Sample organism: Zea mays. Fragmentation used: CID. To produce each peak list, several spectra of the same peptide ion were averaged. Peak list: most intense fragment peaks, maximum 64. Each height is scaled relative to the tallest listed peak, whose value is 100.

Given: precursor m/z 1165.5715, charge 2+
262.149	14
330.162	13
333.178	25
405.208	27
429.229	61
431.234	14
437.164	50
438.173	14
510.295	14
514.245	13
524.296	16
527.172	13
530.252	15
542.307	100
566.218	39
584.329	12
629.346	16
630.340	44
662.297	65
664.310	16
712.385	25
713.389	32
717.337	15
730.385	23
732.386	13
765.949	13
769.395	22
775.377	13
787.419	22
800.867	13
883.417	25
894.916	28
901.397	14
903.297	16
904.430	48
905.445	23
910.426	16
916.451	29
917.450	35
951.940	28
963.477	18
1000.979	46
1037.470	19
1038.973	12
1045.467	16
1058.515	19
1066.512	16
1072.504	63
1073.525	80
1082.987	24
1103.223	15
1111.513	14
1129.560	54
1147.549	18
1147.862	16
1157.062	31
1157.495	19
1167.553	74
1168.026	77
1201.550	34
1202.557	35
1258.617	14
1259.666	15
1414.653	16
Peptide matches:
- DTIVLSTGENVEPAEIEEAASR (confidence 99%)
Mods: none; Elemental formula: C97H160N26O40; Share of listed intensity explained: 53%; Backbone bonds with an ion: 14 of 21; Stretches of unproven order: D1-I3, N10-V11, P13-A14, E17-A19, S21-R22
Fragment ions: y(2) (262.15), y(3) (333.18), y(6) (662.30), y(7) (775.38), y(8) (904.43), y(10) (1072.50), y(11) (1201.55), y(13) (1414.65), y(15)^2 (800.87), y(17)^2 (894.92), y(19)^2 (1000.98), b(3) (330.16), b(4) (429.23), b(5) (542.31), b(6) (629.35), b(7) (730.39), b(8) (787.42), b(9) (916.45), b(11) (1129.56), b(12) (1258.62), b(5)-H2O (524.30), b(7)-H2O (712.39), b(8)-H2O (769.40), b(11)-H2O (1111.51), precursor-NH3^2 (1157.06), y(8) M+1 (905.45), y(10) M+1 (1073.53), y(11) M+1 (1202.56)